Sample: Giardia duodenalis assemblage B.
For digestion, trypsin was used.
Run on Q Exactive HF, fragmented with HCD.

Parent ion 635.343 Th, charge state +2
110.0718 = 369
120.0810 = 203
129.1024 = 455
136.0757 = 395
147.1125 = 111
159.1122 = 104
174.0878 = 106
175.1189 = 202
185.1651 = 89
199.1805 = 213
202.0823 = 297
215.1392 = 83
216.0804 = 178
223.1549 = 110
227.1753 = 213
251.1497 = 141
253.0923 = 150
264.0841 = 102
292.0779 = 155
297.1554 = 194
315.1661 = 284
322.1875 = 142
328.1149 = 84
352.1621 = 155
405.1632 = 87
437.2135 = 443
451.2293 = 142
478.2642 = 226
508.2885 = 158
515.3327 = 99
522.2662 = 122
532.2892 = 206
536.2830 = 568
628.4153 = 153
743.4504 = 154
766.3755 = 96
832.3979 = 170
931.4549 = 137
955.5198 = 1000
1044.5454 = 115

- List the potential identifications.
  NSLPDDIIVQR (99%)

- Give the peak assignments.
  175.1189	y1 +R
515.3327	y4 +IVQ
628.4153	y5 +I
955.5198	y8 +PDD
478.2642	y8²⁺
202.0823	b2 +NS
315.1661	b3 +L
297.1554	b3-H2O
174.0878	a2
328.1149	internal PDD

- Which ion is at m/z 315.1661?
  m/z 315.1661 represents b3, namely the first 3 residues (NSL), charge 1+.

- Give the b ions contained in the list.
  b2 and b3.